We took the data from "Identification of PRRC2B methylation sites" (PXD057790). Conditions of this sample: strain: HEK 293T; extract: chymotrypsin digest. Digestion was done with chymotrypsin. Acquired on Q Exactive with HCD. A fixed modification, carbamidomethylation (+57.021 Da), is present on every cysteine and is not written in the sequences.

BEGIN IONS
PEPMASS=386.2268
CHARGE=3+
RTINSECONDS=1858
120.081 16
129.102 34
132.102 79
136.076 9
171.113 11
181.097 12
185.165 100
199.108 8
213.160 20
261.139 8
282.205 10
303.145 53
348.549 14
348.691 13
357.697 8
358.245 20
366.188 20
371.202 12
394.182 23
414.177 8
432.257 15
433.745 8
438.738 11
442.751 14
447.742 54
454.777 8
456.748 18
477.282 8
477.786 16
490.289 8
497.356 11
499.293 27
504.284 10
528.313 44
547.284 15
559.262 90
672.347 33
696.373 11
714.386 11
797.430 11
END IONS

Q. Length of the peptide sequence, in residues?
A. It has 11 residues.

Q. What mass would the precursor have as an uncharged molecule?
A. 1155.659 Da [(m/z − 1.00728) × 3].

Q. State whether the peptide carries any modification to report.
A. The answer is no.

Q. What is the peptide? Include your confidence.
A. RVDKAGSPTLL (near certain, 99%)

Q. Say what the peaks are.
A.
y1	132.102
b9-H2O²⁺	447.742
b4	499.293
b9²⁺	456.748
b2-NH3²⁺	120.081
b7-H2O²⁺	348.691
b3	371.202
b7	714.386
b7-H2O	696.373
b10-H2O²⁺	504.284
b7²⁺	357.697